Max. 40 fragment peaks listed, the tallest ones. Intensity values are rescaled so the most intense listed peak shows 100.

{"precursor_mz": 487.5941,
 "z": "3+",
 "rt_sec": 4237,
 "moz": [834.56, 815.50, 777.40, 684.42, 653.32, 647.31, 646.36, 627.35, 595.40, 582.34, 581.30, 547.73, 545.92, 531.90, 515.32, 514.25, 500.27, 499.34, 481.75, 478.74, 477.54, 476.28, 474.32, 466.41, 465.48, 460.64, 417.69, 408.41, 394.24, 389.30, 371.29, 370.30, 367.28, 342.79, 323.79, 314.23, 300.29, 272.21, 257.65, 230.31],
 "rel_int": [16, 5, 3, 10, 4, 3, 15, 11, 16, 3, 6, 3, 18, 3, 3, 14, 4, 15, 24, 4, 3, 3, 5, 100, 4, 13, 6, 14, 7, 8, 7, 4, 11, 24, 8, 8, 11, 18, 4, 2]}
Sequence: [TMT6plex]-HFLGMM[Oxidation]QVPR - 99%
Chemical formula: C62[13C]4H106N17[15N]O15S2
Monoisotopic mass: 1459.7631 Da
Error: -1.8 ppm
Intensity explained: 57%
Cleavages seen: 8 of 9
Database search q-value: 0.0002
Measured neutral mass: 1459.760 Da
Order taken from the database: P9-R10
Ions assigned:
257.65  b2^2
272.21  y2
314.23  b3^2
323.79  y5^2
342.79  b4^2
367.28  b1
371.29  y3
389.30  y6^2
408.41  b5^2
417.69  y7^2
474.32  y8^2
499.34  y4
500.27  y4 M+1
514.25  b2
515.32  b2 M+1
545.92  b7^2
547.73  y9^2
595.40  b8^2
627.35  b3
646.36  y5
647.31  y5 M+1
684.42  b4
777.40  y6
815.50  b5
834.56  y7

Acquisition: Organism of origin: Paratrimastix pyriformis. Sample details: material: cells; tmt channels: differential centrifugation subcellular fractions (LOPIT). The protease here was trypsin. Note that the data were acquired on Orbitrap Fusion with CID fragmentation. MS2 resolution: low (0.5 m/z tolerance).